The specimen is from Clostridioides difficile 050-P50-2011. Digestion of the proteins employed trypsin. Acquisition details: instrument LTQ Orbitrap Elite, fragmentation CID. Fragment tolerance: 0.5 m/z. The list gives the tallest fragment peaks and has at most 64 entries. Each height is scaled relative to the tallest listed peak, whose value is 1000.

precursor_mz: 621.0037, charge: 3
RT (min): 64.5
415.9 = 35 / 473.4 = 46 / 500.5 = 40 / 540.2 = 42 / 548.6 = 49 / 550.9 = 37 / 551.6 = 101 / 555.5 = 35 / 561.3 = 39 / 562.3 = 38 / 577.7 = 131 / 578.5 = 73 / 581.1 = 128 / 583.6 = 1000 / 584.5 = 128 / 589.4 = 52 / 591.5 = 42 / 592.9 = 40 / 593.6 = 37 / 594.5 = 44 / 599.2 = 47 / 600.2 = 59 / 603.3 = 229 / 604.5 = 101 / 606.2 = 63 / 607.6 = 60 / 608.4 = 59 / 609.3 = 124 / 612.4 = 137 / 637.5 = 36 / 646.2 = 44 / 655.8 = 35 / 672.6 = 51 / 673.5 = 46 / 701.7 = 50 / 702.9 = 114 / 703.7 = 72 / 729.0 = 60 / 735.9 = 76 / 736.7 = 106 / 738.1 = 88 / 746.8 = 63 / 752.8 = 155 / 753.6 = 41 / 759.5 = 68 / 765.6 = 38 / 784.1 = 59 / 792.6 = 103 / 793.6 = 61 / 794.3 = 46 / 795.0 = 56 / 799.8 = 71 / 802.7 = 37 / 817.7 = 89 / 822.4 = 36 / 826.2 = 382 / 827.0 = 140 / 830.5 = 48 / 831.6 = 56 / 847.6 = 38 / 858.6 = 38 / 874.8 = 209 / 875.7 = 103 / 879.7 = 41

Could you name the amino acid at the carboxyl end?
The residue is lysine (K).

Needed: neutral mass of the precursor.
M = (m/z − 1.00728) × 3 = 1859.989 Da.

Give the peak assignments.
y10++ = 581.1, y15+++ = 583.6, y12++ = 702.9, b13++ = 736.7, y13++ = 752.8, y6 = 759.5, y14++ = 826.2, y7 = 830.5, y15++ = 874.8

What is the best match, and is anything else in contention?
LPFVDESKDAIEKIEK (prob. 99%)

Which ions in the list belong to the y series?
y6, y7, y10, y12, y13, y14 and y15.

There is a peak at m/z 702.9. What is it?
For m/z 702.9, the assignment is y12++: the last 12 residues (DESKDAIEKIEK), charge 2+.